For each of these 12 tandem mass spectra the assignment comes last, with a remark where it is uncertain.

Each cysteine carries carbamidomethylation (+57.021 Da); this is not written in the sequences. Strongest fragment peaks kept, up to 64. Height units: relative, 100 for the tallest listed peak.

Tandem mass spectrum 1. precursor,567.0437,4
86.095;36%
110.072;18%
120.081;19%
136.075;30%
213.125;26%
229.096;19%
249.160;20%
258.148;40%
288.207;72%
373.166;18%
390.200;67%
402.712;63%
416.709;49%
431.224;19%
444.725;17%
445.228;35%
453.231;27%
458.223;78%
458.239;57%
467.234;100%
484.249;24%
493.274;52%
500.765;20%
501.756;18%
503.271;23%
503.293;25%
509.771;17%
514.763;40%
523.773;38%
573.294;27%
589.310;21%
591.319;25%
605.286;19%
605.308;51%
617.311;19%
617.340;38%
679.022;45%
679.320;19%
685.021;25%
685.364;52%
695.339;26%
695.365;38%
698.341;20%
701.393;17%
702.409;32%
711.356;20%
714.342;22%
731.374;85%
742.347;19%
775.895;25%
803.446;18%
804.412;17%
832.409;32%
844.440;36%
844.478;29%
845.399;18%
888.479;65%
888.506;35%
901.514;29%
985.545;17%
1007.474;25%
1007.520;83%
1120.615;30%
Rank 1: (ac)-AVPETRPNHTIYINNLNEK
Chance of being right: 90%
Monoisotopic mass: 2264.1549 Da
Bond coverage: 8 of 18
Neutral mass: 2264.146 Da
Annotation: {"imm(L/I)": 86.10, "imm(H)": 110.07, "imm(Y)": 136.08, "b2": 213.13, "y2-18": 258.15, "y3-17": 373.17, "y3": 390.20, "b8-18^2": 445.23, "y4": 503.29, "b10^2": 573.29, "y5": 617.34, "y17^3": 685.02, "b12^2": 711.36, "y6-17": 714.34, "y6": 731.37, "y7": 844.44, "y8": 1007.52, "y9": 1120.62}

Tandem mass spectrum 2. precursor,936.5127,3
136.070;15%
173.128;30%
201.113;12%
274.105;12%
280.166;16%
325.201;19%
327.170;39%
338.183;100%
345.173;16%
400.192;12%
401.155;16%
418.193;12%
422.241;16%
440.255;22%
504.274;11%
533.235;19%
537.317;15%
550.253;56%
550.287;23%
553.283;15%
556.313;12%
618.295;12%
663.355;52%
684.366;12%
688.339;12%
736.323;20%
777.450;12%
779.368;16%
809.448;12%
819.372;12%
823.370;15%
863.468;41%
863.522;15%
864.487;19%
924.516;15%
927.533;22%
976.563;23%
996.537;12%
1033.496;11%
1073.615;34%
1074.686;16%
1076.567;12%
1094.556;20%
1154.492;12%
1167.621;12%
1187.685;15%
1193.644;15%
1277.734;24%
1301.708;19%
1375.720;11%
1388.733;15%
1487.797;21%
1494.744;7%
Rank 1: SIGSLPCLEHVSLLNNPLSIIPDYR
Chance of being right: 90%
Monoisotopic mass: 2806.4688 Da
Bond coverage: 9 of 24
Neutral mass: 2806.516 Da
Annotation: {"a2": 173.13, "b4-18": 327.17, "y2": 338.18, "b4": 345.17, "b5-18": 440.26, "y4-17": 533.24, "y9^2": 537.32, "y4": 550.25, "y5": 663.36, "y7": 863.47, "y8": 976.56, "y9": 1073.62, "b10": 1094.56, "y11": 1301.71, "b13-18": 1375.72}

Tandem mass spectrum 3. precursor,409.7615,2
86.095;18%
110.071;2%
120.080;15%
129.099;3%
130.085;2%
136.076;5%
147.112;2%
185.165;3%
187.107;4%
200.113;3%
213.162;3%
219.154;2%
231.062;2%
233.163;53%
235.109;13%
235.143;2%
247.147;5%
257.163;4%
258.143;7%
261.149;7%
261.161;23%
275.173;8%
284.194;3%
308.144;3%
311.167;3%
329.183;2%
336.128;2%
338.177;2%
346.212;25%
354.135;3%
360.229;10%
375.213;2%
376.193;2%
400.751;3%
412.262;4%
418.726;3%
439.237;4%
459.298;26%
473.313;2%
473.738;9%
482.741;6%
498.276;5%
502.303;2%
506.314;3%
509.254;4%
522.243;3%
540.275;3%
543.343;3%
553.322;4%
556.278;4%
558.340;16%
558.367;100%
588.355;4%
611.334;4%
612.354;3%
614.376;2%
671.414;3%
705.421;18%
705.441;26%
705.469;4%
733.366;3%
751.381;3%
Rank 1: LFVIAQK
Chance of being right: 99%
Monoisotopic mass: 817.5062 Da
Bond coverage: 6 of 6
Neutral mass: 817.508 Da
Annotation: {"imm(L/I)": 86.10, "imm(F)": 120.08, "y1-17": 130.09, "y1": 147.11, "internal VI-28": 185.17, "internal VI": 213.16, "a2": 233.16, "internal FV": 247.15, "y2-18": 257.16, "y2-17": 258.14, "b2": 261.16, "y2": 275.17, "y3-17": 329.18, "y3": 346.21, "b3": 360.23, "parent-18^2": 400.75, "y4": 459.30, "b4": 473.31, "y5": 558.37, "y6": 705.42}

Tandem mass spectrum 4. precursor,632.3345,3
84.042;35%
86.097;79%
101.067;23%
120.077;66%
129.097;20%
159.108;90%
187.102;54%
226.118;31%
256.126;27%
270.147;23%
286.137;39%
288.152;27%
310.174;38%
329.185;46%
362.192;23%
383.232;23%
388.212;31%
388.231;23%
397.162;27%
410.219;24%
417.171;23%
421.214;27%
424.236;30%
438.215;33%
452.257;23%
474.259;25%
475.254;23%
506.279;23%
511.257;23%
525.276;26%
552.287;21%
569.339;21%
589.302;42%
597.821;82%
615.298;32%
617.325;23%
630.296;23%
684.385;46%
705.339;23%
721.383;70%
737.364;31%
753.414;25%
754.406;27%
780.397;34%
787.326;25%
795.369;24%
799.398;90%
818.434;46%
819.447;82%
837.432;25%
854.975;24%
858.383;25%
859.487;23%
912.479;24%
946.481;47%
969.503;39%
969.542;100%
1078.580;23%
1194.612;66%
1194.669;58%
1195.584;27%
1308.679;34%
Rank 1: SVSVTLNPQGLDFVQYK
Chance of being right: 90%
Monoisotopic mass: 1893.9836 Da
Bond coverage: 7 of 16
Neutral mass: 1893.982 Da
Annotation: {"imm(L/I)": 86.10, "b3-18": 256.13, "internal GLD": 286.14, "y2": 310.17, "internal TLN": 329.19, "y3-17": 421.21, "b5": 474.26, "internal LDFV": 475.25, "b6-18": 569.34, "y10-17^2": 589.30, "y10^2": 597.82, "y6": 799.40, "y7": 912.48, "y8": 969.50, "b11-18": 1078.58, "y10": 1194.61, "y11": 1308.68}

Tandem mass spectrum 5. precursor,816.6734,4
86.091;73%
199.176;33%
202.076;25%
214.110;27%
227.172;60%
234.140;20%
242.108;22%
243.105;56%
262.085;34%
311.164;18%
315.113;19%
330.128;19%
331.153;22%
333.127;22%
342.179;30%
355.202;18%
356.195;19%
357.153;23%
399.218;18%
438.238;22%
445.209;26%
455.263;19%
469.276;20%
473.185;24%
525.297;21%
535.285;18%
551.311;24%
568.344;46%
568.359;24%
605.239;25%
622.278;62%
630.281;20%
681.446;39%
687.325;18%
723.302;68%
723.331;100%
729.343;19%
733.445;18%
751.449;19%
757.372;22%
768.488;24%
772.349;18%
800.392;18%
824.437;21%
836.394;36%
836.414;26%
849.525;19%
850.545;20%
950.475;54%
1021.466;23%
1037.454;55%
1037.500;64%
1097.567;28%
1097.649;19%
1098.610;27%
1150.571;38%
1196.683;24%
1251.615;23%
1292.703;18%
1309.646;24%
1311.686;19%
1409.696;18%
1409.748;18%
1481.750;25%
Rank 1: ILVNQLSVDDVNVLTCATGTLSNLTCNNSK
Chance of being right: 90%
Monoisotopic mass: 3262.6173 Da
Bond coverage: 11 of 29
Neutral mass: 3262.664 Da
Annotation: {"a2": 199.18, "b2": 227.17, "y2": 234.14, "internal VDD": 330.13, "y3-17": 331.15, "y4-17": 445.21, "b5-17": 551.31, "b5": 568.34, "y5-17": 605.24, "y6": 723.30, "b7-17": 751.45, "y7": 836.39, "b8-18": 849.53, "y9": 1037.45, "b10": 1097.57, "y10": 1150.57, "y11": 1251.62, "b12-18": 1292.70, "y13": 1409.70, "b13": 1409.75}

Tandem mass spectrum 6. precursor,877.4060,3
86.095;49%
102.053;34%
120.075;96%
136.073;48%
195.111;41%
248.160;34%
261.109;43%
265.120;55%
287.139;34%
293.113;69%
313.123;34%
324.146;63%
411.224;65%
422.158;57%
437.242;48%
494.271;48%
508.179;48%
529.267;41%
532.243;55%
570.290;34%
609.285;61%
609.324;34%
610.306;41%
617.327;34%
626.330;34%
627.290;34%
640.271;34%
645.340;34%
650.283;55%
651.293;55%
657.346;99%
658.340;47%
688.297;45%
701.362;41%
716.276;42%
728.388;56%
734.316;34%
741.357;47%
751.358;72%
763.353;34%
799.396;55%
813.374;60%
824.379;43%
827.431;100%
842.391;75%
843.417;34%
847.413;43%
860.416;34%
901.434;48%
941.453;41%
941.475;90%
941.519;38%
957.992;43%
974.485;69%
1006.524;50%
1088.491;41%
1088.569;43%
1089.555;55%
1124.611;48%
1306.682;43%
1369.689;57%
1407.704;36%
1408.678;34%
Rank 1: YEEMYPPEIGDFAFVTDNTYTK
Chance of being right: 90%
Monoisotopic mass: 2629.1570 Da
Bond coverage: 6 of 21
Neutral mass: 2629.196 Da
Annotation: {"imm(L/I)": 86.10, "y2": 248.16, "a2": 265.12, "b2": 293.11, "y3": 411.22, "b3": 422.16, "y5-17": 609.29, "y7-18": 824.38, "y7": 842.39, "y8": 941.45}

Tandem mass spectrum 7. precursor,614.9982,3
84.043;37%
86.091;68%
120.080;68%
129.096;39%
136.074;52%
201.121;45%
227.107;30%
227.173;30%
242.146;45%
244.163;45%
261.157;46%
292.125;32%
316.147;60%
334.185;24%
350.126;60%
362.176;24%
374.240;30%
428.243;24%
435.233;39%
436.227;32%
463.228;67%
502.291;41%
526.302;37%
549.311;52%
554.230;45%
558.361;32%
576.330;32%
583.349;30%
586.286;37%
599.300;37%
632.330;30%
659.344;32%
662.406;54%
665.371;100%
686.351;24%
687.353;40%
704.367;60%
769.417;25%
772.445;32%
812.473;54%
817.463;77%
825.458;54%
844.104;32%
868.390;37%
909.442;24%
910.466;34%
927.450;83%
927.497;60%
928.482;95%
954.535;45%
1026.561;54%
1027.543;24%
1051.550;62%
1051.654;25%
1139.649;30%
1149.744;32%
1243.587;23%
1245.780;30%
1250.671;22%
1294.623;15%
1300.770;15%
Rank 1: FSDLIQLVDFYQLNK
Chance of being right: 90%
Monoisotopic mass: 1841.9564 Da
Bond coverage: 6 of 14
Neutral mass: 1841.973 Da
Annotation: {"imm(F)": 120.08, "imm(Y)": 136.07, "y2": 261.16, "y3": 374.24, "y4": 502.29, "internal DFYQ": 554.23, "y5": 665.37, "b6-18": 686.35, "b6": 704.37, "y7-18": 909.44, "y7": 927.45}

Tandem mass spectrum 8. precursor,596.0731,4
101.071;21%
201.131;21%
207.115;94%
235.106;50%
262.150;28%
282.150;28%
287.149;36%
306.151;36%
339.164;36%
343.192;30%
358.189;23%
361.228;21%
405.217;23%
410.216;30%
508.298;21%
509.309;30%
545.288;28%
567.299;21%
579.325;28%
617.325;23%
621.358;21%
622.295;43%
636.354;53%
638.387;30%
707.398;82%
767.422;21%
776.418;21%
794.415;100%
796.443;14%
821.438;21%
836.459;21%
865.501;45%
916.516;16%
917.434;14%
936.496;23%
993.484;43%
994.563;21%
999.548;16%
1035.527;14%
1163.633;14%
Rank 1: SFAVGTLAETIQGLGAASAQFVSR
Chance of being right: 90%
Monoisotopic mass: 2380.2387 Da
Bond coverage: 11 of 23
Neutral mass: 2380.263 Da
Annotation: {"imm(Q)": 101.07, "a2": 207.12, "b2": 235.11, "y2": 262.15, "b3": 306.15, "y3": 361.23, "b4": 405.22, "y4": 508.30, "y11-17^2": 545.29, "y5": 636.35, "y6": 707.40, "y7-18": 776.42, "y7": 794.42, "y9": 936.50, "y12": 1163.63}

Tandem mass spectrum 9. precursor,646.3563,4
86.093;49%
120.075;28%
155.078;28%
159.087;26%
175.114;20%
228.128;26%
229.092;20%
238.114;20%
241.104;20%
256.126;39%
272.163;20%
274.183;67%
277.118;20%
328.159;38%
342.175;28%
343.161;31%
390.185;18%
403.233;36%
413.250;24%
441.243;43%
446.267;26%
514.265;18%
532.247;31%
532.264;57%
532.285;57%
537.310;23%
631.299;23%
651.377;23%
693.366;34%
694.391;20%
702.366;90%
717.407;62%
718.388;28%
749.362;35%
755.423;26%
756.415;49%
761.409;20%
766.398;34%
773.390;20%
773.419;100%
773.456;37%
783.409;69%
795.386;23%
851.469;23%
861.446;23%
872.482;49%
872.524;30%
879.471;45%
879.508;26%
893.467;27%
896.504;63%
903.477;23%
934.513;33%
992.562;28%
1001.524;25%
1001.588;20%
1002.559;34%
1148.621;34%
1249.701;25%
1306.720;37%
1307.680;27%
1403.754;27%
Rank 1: INNVIDNLIVAPGTFEVQIEEVR
Chance of being right: 90%
Monoisotopic mass: 2581.3752 Da
Bond coverage: 10 of 22
Neutral mass: 2581.396 Da
Annotation: {"y2": 274.18, "internal NNV": 328.16, "b3": 342.18, "internal IDN": 343.16, "y3": 403.23, "a4": 413.25, "b4": 441.24, "y4-18": 514.27, "y4": 532.26, "b5-17": 537.31, "y12-18^2": 693.37, "y12^2": 702.37, "y6": 773.42, "b7": 783.41, "y7": 872.48, "b8-17": 879.47, "y8": 1001.52}

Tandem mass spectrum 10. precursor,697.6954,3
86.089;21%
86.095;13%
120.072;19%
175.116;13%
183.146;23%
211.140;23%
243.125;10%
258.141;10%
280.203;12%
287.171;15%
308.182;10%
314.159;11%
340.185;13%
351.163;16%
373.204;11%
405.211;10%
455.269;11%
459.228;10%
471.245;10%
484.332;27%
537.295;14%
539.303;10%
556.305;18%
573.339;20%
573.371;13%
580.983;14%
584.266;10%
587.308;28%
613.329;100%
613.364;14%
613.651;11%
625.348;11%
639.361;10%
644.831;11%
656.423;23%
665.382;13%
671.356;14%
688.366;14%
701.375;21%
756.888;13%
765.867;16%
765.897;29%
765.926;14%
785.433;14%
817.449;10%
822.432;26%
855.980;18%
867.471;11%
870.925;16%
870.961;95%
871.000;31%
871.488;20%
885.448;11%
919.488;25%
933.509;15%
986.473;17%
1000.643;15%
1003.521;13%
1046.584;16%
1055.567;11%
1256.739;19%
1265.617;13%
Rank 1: (pyro)-QAAPPIELDAVWEDIRER
Chance of being right: 90%
Monoisotopic mass: 2090.0433 Da
Bond coverage: 8 of 17
Neutral mass: 2090.064 Da
Annotation: {"imm(L/I)": 86.10, "y1": 175.12, "y4^2": 287.17, "internal PIE": 340.19, "b4": 351.16, "y4-17": 556.31, "y4": 573.34, "y9^2": 587.31, "y5-17": 671.36, "y5": 688.37, "y12-18^2": 756.89, "y12^2": 765.87, "b8-18": 785.43, "y13^2": 822.43, "y14^2": 870.96, "b16-18^2": 885.45, "y15^2": 919.49, "y7-17": 986.47}

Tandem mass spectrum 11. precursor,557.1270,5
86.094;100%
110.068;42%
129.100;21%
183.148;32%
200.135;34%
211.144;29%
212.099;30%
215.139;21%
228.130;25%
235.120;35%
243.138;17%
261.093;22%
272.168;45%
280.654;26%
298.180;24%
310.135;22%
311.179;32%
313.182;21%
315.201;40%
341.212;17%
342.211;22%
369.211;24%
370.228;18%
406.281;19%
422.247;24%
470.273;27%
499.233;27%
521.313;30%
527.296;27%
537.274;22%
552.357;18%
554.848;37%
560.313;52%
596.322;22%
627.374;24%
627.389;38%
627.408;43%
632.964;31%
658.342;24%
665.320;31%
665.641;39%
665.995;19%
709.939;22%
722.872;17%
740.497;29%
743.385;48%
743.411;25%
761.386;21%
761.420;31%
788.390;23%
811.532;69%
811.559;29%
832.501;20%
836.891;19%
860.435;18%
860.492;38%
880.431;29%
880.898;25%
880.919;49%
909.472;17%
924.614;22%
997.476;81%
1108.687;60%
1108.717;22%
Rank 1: NLLEISGPETVPLPNVPSIALPSKPAK
Chance of being right: 60%
Neutral mass: 2780.599 Da
Annotation: {"imm(L/I)": 86.09, "b2": 228.13, "y3-17": 298.18, "y3": 315.20, "b3": 341.21, "y11^3": 370.23, "y11^2": 554.85, "y6": 627.39, "y11": 1108.69}

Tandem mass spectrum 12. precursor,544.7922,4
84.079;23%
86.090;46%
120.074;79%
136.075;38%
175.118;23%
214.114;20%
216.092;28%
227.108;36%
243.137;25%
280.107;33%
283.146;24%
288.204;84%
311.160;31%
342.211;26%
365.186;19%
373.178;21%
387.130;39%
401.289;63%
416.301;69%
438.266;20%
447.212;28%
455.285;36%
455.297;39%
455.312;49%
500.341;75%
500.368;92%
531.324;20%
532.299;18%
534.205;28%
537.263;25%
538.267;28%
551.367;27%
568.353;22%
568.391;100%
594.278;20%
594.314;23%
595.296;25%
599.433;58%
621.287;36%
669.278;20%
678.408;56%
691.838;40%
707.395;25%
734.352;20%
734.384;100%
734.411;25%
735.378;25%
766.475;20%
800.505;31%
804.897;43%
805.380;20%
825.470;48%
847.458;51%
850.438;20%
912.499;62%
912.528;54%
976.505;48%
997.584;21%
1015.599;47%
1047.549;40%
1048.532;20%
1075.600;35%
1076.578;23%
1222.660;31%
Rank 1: KNVLLPECFYSFFDLRK
Chance of being right: 99%
Monoisotopic mass: 2175.1187 Da
Bond coverage: 9 of 16
Neutral mass: 2175.140 Da
Annotation: {"imm(Y)": 136.08, "b3": 342.21, "y3": 416.30, "b4-17": 438.27, "b4": 455.30, "y4": 531.32, "b5-17": 551.37, "b5": 568.39, "y5": 678.41, "y10^2": 691.84, "y12^2": 804.90, "y6": 825.47, "y7": 912.50}

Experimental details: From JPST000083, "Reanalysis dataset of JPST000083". Species sampled: Homo sapiens. Digestion protease: trypsin. Instrument used: TripleTOF 5600.